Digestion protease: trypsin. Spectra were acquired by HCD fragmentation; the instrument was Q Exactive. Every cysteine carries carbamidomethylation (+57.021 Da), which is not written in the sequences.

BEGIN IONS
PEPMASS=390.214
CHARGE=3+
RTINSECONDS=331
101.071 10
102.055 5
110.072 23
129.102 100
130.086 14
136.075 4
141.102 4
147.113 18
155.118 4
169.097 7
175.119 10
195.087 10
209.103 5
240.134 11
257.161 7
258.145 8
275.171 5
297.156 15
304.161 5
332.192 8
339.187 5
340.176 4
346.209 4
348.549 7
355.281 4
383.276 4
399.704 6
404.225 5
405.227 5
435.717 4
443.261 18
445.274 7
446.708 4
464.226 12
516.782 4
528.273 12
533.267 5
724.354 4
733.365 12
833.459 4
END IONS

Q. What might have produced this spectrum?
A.
- LKGHCQLGQK, probability 0.99

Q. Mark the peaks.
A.
mz,ion
129.102,y1-H2O
110.072,imm H
147.113,y1
130.086,y1-NH3
464.226,y8(2+)
528.273,y9(2+)
733.365,y6
101.071,imm Q
258.145,y2-NH3
332.192,y3
445.274,y4
257.161,y2-H2O
275.171,y2
141.102,b3-H2O(2+)
435.717,y7(2+)
724.354,b6

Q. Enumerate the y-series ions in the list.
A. y1, y2, y3, y4, y6, y7, y8 and y9.